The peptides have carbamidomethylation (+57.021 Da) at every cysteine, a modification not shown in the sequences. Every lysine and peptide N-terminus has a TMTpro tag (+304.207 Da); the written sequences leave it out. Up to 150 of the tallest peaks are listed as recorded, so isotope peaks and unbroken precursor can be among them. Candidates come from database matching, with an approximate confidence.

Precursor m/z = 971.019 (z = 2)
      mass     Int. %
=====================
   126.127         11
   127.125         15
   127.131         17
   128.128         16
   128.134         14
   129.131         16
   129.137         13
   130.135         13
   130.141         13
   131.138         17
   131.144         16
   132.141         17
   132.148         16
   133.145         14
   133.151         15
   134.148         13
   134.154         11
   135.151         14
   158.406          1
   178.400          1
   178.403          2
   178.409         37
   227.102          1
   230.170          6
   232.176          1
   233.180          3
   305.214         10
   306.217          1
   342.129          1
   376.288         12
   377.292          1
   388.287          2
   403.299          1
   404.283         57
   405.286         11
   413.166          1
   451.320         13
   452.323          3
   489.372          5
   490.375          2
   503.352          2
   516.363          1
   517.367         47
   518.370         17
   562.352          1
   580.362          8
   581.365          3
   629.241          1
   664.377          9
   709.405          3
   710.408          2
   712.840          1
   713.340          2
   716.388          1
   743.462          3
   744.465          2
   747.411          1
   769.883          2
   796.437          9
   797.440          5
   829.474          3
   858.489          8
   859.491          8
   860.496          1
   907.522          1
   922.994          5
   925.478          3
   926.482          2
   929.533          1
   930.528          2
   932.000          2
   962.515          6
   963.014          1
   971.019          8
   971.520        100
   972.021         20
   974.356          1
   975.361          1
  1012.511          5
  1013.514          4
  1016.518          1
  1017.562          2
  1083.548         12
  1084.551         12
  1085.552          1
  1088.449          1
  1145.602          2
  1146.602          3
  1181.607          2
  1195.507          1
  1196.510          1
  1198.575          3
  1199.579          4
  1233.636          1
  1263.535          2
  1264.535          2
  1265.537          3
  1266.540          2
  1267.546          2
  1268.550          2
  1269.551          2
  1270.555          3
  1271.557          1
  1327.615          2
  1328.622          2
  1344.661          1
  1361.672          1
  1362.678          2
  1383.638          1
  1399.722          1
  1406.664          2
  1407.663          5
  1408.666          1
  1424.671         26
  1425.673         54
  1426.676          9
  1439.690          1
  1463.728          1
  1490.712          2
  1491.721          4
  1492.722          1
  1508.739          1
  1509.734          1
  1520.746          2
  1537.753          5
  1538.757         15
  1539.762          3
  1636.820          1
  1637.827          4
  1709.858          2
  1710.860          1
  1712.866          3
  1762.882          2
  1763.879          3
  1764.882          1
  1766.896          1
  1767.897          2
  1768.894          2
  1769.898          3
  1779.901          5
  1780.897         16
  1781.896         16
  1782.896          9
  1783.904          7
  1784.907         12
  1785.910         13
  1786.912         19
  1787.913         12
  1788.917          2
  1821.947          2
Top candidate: VIPEDASESEEK
Confidence: 99%
Also possible: none found
Formula: C71[13C]14H139N15[15N]4O31
Explained intensity: 55%
Species: Homo sapiens
Stretches of unproven order: none
Labelled peaks: {"126.13": "reporter", "127.13": "reporter", "127.13": "reporter", "128.13": "reporter", "128.13": "reporter", "129.13": "reporter", "129.14": "reporter", "130.14": "reporter", "130.14": "reporter", "131.14": "reporter", "131.14": "reporter", "132.14": "reporter", "132.15": "reporter", "133.15": "reporter", "133.15": "reporter", "134.15": "reporter", "134.15": "reporter", "135.15": "reporter", "227.10": "int(PE)", "305.21": "tag ion", "306.22": "tag ion isotope", "342.13": "int(PED)", "376.29": "a1", "377.29": "a1 isotope", "404.28": "b1", "405.29": "b1 isotope", "413.17": "int(PEDA)", "451.32": "y1", "452.32": "y1 isotope", "489.37": "a2", "490.38": "a2 isotope", "517.37": "b2", "518.37": "b2 isotope", "562.35": "y2-H2O", "580.36": "y2", "581.37": "y2 isotope", "629.24": "int(PEDASE)", "709.41": "y3", "710.41": "y3 isotope", "712.84": "y10++", "743.46": "b4", "744.47": "b4 isotope", "796.44": "y4", "797.44": "y4 isotope", "858.49": "b5", "859.49": "b5 isotope", "860.50": "b5 2nd isotope", "925.48": "y5", "926.48": "y5 isotope", "929.53": "b6", "971.02": "prec++", "1012.51": "y6", "1013.51": "y6 isotope", "1083.55": "y7", "1084.55": "y7 isotope", "1085.55": "y7 2nd isotope", "1145.60": "b8", "1146.60": "b8 isotope", "1198.58": "y8", "1199.58": "y8 isotope", "1327.62": "y9", "1328.62": "y9 isotope", "1361.67": "b10", "1406.66": "y10-H2O", "1424.67": "y10", "1490.71": "b11", "1537.75": "y11"}

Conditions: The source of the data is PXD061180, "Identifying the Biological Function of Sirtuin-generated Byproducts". The sample analysed here came from Homo sapiens. The digestion used trypsin. The instrument in this experiment was Orbitrap Fusion Lumos; ions were fragmented by HCD.